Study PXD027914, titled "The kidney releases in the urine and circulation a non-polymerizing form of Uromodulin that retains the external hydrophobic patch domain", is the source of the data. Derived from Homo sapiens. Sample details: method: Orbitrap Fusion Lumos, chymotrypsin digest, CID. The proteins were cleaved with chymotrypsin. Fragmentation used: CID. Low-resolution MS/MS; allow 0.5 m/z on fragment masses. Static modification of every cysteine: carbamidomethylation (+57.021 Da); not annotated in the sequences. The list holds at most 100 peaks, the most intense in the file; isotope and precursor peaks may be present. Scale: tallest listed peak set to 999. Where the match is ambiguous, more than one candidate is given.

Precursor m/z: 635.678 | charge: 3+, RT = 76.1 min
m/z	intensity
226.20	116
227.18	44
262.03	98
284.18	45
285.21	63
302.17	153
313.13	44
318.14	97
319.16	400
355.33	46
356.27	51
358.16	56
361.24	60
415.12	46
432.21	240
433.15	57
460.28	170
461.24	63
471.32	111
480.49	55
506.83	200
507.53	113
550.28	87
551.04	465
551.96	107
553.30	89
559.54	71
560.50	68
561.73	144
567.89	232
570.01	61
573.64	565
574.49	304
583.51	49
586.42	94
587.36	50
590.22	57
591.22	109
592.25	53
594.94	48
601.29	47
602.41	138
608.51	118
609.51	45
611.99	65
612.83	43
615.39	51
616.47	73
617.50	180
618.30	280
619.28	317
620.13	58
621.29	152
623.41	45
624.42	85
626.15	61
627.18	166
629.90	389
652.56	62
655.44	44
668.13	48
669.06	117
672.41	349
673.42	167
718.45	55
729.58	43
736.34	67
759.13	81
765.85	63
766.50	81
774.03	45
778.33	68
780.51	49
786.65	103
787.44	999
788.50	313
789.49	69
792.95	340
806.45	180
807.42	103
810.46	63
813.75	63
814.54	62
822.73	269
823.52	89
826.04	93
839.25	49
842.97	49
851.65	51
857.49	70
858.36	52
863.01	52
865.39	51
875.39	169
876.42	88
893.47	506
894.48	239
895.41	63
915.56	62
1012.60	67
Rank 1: TCLARGFSPKDVLVRW
Confidence in the match: almost certain
Modified residues: only the fixed ones | Share of listed intensity explained: 40% | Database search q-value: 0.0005 | Order not shown by the fragments: T1-C2, L3-R5, G6-F7, V12-L13, R15-W16
Marked peaks: 262.03 is b2; 361.24 is y2; 460.28 is y3; 461.24 is y3 iso1; 506.83 is y8++; 550.28 is y9++; 602.41 is b5; 608.51 is b11-H2O++; 617.50 is b11++; 629.90 is precursor-H2O+++; 652.56 is y11++; 655.44 is y5-NH3; 672.41 is y5; 673.42 is y5 iso1; 787.44 is y6; 788.50 is y6 iso1; 806.45 is b7; 807.42 is b7 iso1; 822.73 is y14++; 875.39 is b8-H2O; 876.42 is b8-H2O iso1; 893.47 is b8; 894.48 is b8 iso1; 915.56 is y7; 1012.60 is y8